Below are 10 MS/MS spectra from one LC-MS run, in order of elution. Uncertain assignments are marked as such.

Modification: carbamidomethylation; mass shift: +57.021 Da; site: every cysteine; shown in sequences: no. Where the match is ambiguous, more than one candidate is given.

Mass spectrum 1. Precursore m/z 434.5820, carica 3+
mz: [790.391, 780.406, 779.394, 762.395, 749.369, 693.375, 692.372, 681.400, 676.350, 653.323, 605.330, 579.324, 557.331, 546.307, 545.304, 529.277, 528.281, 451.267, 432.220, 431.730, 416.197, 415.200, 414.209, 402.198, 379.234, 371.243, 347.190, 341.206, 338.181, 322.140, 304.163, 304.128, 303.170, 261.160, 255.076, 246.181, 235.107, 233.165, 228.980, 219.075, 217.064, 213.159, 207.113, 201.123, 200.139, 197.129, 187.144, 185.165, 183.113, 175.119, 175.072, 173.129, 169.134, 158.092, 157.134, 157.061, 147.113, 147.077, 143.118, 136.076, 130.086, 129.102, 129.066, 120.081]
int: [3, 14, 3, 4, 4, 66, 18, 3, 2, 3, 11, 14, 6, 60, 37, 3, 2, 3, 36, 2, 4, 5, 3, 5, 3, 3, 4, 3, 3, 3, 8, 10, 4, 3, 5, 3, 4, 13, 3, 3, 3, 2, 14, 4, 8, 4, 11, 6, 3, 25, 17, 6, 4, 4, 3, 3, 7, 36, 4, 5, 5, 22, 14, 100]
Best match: unidentified

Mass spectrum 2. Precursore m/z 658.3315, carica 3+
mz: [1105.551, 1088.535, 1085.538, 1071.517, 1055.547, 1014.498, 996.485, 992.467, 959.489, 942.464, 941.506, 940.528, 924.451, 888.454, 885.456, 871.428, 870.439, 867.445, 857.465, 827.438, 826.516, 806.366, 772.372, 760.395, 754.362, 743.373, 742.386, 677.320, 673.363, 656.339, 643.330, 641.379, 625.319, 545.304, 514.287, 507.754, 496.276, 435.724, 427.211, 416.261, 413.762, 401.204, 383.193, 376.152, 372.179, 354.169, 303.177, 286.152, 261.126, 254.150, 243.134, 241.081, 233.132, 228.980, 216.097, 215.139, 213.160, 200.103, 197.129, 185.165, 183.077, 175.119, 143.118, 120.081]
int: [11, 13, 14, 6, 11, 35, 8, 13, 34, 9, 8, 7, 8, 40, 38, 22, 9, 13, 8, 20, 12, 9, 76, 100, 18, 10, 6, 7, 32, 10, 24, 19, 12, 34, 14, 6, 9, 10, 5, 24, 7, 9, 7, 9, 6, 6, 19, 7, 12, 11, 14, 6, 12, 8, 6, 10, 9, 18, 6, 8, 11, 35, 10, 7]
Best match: EK(+14.02)EIEELEAQSQELQR (65%); else E(+14.02)KEIEELEAQSQELQR (20%)
Positional isomers that this scan does not fully resolve.
Peak annotations for the first candidate: y1 (175.119), int(AQ) (200.103), int(EI-CO) (215.139), int(QS) (216.097), int(EI) (243.134), b2-H2O (254.150), y2-NH3 (286.152), y2 (303.177), int(EIE-H2O) (354.169), int(EIE) (372.179), b3-H2O (383.193), b3 (401.204), y3 (416.261), y7-H2O^2 (435.724), b4-H2O (496.276), b8^2 (507.754), b4 (514.287), y4 (545.304), b5-H2O (625.319), b5 (643.330), y5-NH3 (656.339), y5 (673.363), y6-H2O (742.386), y6-NH3 (743.373), b6-H2O (754.362), y6 (760.395), b6 (772.372), a7 (857.465), b7-H2O (867.445), y7-H2O (870.439), y7-NH3 (871.428), b7 (885.456), y7 (888.454), y8-NH3 (942.464), y8 (959.489), b8-H2O (996.485), b8 (1014.498), y9-NH3 (1071.517), b9 (1085.538), y9 (1088.535)

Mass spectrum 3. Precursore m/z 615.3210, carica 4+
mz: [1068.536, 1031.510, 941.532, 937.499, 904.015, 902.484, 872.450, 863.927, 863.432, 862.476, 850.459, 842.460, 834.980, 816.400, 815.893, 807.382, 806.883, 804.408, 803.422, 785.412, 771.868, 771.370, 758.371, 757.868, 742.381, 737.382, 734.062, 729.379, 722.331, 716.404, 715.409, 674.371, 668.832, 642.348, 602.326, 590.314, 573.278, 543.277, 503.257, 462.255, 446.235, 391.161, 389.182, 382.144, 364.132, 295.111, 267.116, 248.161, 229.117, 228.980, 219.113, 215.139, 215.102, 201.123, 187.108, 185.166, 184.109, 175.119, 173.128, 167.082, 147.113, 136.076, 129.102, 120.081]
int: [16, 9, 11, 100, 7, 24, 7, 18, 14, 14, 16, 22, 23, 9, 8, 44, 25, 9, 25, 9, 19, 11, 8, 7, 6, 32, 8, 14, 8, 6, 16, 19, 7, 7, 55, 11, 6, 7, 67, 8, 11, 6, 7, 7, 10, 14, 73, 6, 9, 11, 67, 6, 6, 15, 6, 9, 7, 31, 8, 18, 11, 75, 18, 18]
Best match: Q(+0.98)MYTQHGGVRPFGVALIVGGVDR (50%); else QMYTQ(+0.98)HGGVRPFGVALIVGGVDR (35%)
Positional isomers that this scan does not fully resolve.
Peak annotations for the first candidate: F immonium (120.081), Y immonium (136.076), y1 (175.119), y4 (446.235), y5 (503.257), y6 (602.326), y7 (715.409), b13-NH3^2 (722.331), b14-H2O^2 (771.370), b14-NH3^2 (771.868), b15-H2O^2 (806.883), b15-NH3^2 (807.382), b15^2 (815.893), b15^2 M+1 (816.400), y17^2 (834.980), b16-H2O^2 (863.432), b16-NH3^2 (863.927)

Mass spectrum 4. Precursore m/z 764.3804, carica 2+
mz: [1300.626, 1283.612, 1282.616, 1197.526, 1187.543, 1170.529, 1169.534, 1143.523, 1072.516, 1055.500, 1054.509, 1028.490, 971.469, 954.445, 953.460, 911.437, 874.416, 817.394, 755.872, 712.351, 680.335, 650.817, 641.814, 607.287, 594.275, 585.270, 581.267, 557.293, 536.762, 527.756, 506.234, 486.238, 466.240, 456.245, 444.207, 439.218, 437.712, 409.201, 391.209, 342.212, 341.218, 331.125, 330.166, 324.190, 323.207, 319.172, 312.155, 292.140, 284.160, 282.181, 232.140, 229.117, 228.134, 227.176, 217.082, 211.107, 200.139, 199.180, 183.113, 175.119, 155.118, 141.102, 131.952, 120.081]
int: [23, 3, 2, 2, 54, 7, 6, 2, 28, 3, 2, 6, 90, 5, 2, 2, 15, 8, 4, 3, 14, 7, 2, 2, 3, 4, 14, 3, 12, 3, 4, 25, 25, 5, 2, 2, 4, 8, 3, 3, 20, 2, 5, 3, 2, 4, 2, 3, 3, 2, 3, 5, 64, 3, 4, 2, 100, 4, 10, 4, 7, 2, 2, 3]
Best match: NLIDTPGHVDFSGR (99%)
Molecular formula: C66H102N20O22
Peak annotations: F immonium (120.081), y1 (175.119), int(LI-CO) (199.180), a2 (200.139), b2-NH3 (211.107), int(DT) (217.082), int(LI) (227.176), b2 (228.134), int(ID) (229.117), y2 (232.140), int(PGH) (292.140), int(IDT-H2O) (312.155), y3 (319.172), b3-H2O (323.207), b3-NH3 (324.190), int(IDT) (330.166), b3 (341.218), int(PGHV) (391.209), y7^2 (409.201), y8^2 (437.712), b4-NH3 (439.218), b4 (456.245), y4 (466.240), y9^2 (486.238), int(PGHVD) (506.234), y10-H2O^2 (527.756), y10^2 (536.762), b5 (557.293), y5 (581.267), y11-H2O^2 (585.270), y11^2 (594.275), y12-H2O^2 (641.814), y12^2 (650.817), y6 (680.335), parent-NH3^2 (755.872), y7 (817.394), y8 (874.416), y9-H2O (953.460), y9-NH3 (954.445), y9 (971.469), y10-H2O (1054.509), y10 (1072.516), y11-H2O (1169.534), y11-H2O M+1 (1170.529), y11 (1187.543), y12-H2O (1282.616), y12-H2O M+1 (1283.612), y12 (1300.626)

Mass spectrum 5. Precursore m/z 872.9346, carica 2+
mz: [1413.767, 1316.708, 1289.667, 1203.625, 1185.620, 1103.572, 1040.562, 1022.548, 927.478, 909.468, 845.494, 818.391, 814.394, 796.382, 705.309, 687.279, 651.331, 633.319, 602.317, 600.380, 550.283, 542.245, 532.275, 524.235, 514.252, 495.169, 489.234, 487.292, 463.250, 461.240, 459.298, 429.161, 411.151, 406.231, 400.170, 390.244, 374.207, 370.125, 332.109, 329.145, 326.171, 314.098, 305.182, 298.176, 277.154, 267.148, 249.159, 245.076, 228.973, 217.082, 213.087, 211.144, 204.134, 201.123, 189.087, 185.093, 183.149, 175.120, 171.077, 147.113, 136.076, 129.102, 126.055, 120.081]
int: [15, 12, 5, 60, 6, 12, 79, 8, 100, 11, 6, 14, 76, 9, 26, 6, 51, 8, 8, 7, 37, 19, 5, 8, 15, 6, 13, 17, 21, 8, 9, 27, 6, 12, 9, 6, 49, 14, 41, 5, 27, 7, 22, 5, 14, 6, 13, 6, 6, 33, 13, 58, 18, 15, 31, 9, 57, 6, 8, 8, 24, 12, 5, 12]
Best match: SEDPLYILYTSGTTGK (99%)
Molecular formula: C78H121N17O28
Peak annotations: y1-H2O (129.102), Y immonium (136.076), y1 (147.113), int(PL-CO) (183.149), int(DP-CO) (185.093), a2 (189.087), y2 (204.134), int(PL) (211.144), int(DP) (213.087), b2 (217.082), int(ED) (245.076), int(LY-CO) (249.159), int(LY) (277.154), y3 (305.182), b3-H2O (314.098), int(DPL) (326.171), b3 (332.109), int(PLY) (374.207), y4 (406.231), b4-H2O (411.151), b4 (429.161), y5 (463.250), int(PLYI) (487.292), int(DPLY) (489.234), a5 (514.252), b5-H2O (524.235), y6-H2O (532.275), b5 (542.245), y6 (550.283), y11^2 (602.317), y7-H2O (633.319), y7 (651.331), b6 (705.309), y8-H2O (796.382), y8 (814.394), b7 (818.391), y9-H2O (909.468), y9 (927.478), y10-H2O (1022.548), y10 (1040.562), y11-H2O (1185.620), y11 (1203.625), y12 (1316.708), y13 (1413.767)

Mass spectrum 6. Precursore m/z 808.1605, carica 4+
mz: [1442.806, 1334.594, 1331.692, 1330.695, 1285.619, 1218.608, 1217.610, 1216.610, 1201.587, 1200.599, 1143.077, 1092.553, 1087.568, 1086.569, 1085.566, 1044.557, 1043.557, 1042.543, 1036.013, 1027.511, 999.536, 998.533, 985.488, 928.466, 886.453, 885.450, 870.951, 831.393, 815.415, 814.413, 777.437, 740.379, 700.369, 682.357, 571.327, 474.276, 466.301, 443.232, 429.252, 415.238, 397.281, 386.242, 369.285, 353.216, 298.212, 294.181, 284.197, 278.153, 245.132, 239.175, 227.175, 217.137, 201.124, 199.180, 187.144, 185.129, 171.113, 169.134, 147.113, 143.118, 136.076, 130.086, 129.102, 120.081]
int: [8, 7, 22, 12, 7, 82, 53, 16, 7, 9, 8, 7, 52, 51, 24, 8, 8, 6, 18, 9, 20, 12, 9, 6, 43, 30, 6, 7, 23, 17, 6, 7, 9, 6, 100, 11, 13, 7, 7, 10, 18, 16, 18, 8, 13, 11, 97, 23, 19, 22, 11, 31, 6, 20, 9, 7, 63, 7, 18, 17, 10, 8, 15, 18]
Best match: MLVDSLGDITITNDGATILDKM(+15.99)DLQHPTGK at M+1 (85%)
Molecular formula: C137H230N36O49S2
Peak annotations: y1-H2O (129.102), y1-NH3 (130.086), y1 (147.113), a2 (217.137), b2 (245.132), b8 (831.393), y16^2 (870.951), y17^2 (928.466), y18^2 (985.488), b10-H2O (1027.511), y19^2 (1036.013), y20^2 (1092.553), y21^2 (1143.077), y11 (1285.619)

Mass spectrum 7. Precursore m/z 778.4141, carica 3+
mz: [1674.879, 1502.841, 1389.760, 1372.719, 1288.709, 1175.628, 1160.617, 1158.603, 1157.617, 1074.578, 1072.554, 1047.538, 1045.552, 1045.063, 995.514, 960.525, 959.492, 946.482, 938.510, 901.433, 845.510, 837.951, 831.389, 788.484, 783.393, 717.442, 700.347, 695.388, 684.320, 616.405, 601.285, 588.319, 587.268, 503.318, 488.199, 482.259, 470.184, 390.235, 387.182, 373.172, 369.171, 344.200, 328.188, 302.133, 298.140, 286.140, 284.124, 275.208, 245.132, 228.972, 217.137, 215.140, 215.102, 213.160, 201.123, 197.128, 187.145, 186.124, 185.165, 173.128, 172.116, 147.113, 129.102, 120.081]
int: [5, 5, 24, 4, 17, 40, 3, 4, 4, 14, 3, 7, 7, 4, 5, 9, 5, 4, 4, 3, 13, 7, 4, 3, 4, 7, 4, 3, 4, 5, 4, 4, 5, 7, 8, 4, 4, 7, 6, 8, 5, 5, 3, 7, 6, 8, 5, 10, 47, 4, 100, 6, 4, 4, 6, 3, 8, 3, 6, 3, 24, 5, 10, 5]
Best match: no confident match

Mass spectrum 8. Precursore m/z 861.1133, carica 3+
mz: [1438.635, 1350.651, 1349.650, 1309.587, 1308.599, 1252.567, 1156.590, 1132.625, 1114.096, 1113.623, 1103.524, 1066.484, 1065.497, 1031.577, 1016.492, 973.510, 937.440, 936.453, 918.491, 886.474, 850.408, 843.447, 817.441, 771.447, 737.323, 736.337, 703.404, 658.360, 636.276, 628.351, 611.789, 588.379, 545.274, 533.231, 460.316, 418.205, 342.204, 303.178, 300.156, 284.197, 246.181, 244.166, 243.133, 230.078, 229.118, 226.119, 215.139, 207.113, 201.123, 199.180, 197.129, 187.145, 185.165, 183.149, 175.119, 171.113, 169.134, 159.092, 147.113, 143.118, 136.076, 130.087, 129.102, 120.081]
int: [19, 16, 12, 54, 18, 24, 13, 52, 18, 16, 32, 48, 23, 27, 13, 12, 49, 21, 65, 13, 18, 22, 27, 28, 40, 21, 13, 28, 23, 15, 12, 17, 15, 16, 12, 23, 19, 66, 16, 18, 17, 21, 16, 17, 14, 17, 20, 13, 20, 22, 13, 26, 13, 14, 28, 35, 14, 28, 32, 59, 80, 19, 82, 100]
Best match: GLDKMLIDSFNDVTITNDGATIVK at M+1 (99%)
Molecular formula: C112H186N28O39S
Peak annotations: F immonium (120.081), y1-H2O (129.102), y1-NH3 (130.087), a2 (143.118), y1 (147.113), b2 (171.113), y2 (246.181), int(LID) (342.204), y4 (460.316), b5 (545.274), y6 (588.379), b6 (658.360), y7 (703.404), b7 (771.447), y8 (817.441), b8 (886.474), y9 (918.491), b9 (973.510), b19-H2O^2 (1016.492), y10 (1031.577), y11 (1132.625), b12 (1349.650), b12 M+1 (1350.651)

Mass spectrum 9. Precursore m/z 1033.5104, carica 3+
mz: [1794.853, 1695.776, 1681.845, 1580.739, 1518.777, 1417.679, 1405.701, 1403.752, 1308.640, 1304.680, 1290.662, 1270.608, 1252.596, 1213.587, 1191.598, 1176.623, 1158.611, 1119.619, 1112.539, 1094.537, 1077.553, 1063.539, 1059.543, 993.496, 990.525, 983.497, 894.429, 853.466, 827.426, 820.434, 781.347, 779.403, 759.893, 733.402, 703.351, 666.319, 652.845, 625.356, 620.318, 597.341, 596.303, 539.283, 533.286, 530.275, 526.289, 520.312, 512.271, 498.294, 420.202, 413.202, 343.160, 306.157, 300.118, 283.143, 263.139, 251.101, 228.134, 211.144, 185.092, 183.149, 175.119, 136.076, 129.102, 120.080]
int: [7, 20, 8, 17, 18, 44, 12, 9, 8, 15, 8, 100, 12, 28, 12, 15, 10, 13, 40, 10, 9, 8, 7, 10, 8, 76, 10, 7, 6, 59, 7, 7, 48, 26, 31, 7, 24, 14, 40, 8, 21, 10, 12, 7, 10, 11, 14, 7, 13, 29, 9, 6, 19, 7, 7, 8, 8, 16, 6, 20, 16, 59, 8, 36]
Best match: LPSDLVIDHSVQVDYFGTEYSLS(+27.99)LNMK (60%)
Peak annotations: F immonium (120.080), y1-H2O (129.102), Y immonium (136.076), a2 (183.149), int(PS) (185.092), b2 (211.144), int(VQ) (228.134), int(YS) (251.101), int(PSD) (300.118), int(QVD) (343.160), b4 (413.202), a5 (498.294), int(PSDLV) (512.271), b5 (526.289), b10-H2O^2 (530.275), b10^2 (539.283), y5 (620.318), b6 (625.356), b12^2 (652.845), y6 (733.402), b14^2 (759.893), y7 (820.434), b8 (853.466), y8 (983.497), b9 (990.525), b10-H2O (1059.543), b10 (1077.553), y9-H2O (1094.537), y9 (1112.539), b11-H2O (1158.611), b11 (1176.623), y10 (1213.587), y11-H2O (1252.596), y11 (1270.608), b12 (1304.680), b13 (1403.752), y12 (1417.679), b14 (1518.777), y13 (1580.739), b15 (1681.845), y14 (1695.776), y15 (1794.853)

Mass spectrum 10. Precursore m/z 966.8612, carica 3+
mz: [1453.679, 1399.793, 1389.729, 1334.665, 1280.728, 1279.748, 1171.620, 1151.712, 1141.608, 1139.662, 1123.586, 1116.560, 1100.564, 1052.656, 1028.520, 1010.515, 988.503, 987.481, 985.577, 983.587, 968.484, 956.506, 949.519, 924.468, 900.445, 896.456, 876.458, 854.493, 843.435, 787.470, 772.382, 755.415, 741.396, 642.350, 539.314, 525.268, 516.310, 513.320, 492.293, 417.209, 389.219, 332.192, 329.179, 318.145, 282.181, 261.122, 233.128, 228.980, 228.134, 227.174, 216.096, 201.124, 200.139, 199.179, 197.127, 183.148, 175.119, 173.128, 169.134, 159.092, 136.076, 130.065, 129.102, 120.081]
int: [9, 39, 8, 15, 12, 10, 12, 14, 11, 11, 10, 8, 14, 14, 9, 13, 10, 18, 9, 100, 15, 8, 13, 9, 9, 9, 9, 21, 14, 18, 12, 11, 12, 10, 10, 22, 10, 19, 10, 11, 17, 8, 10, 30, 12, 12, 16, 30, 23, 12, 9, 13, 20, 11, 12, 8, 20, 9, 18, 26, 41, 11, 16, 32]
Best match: NLN(+0.98)GLDSLLSIVQMPYGVPVATVAIGGAK (80%)
Peak annotations: y1-H2O (129.102), Y immonium (136.076), a2 (200.139), y2-NH3 (201.124), b2 (228.134), int(PYG) (318.145), y4 (332.192), int(PYGV) (417.209), y11^2 (492.293), y6 (516.310), int(PVATVA) (539.314), y9 (787.470), b9-NH3 (924.468), y11 (983.587), b10-H2O (1010.515), b10 (1028.520), b11-H2O (1123.586), y13 (1139.662), b11 (1141.608), y15 (1399.793)

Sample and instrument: Experimental condition: organism: Metallosphaera javensis; material: whole cells; treatment: none (host monoculture). Enzyme used for proteolysis: trypsin. For these measurements the instrument was Orbitrap Exploris 480 and fragmentation was done by HCD.